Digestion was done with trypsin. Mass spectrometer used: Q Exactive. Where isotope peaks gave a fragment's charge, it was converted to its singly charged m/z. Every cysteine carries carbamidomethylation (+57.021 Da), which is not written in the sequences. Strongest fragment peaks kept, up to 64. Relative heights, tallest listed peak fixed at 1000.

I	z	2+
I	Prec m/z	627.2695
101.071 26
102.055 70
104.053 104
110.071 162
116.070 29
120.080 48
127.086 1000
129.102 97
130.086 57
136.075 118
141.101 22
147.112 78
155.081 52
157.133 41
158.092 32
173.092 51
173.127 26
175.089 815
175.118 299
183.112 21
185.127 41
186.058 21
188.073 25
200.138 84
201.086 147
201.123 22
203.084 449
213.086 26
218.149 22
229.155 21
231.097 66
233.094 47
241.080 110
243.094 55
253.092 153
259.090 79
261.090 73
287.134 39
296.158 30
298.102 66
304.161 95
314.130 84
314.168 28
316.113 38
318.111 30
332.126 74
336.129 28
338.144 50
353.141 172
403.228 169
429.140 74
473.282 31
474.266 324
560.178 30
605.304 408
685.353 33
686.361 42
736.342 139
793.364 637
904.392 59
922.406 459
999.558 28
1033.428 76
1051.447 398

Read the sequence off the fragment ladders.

Precursor neutral mass is 1252.524 Da (m/z 627.2695, charge state 2+).

y-ion ladder, read starting at the C-terminus, from H2O plus a proton (19.018):
y1 175.118: +156.100 = R
y2 304.161: +129.043 = E
y3 403.228: +99.067 = V
y4 474.266: +71.038 = A
y5 605.304: +131.038 = M
y6 736.342: +131.038 = M
y7 793.364: +57.022 = G
y8 922.406: +129.042 = E
y9 1051.447: +129.041 = E
Interval from the last y ion to the full peptide (MH+): 202.08 = a gap that could be A + M, or T + T

We read the b series from the N-terminus, starting from a proton (1.007):
b2 203.084: +202.077 = a gap that could be A + M, or D + S, or T + T
b3 332.126: +129.042 = E

That gives [202.077 Da]EEGMMAVER; these steps do not settle the rest.

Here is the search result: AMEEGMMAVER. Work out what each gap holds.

- AM: calculated 202.078, observed 202.077
Total: 1252.525 Da calculated, 1252.524 Da from the precursor.

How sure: almost certain, 99%
Assigned peaks: a2 = 175.089, y7 = 793.364, y8 = 922.406, b2 = 203.084, y5 = 605.304, y9 = 1051.447, y4 = 474.266, y1 = 175.118, y3 = 403.228, y6 = 736.342, internal-EE-18 = 241.080, imm(M) = 104.053, y2 = 304.161, internal-EE = 259.090, y9-18 = 1033.428, b3 = 332.126, internal-ME = 261.090, imm(E) = 102.055, internal-EEG-18 = 298.102, internal-EE-28 = 231.097, y8-18 = 904.392, internal-ME-28 = 233.094, y2-17 = 287.134, internal-EEG = 316.113, y1-17 = 158.092, internal-EGM = 318.111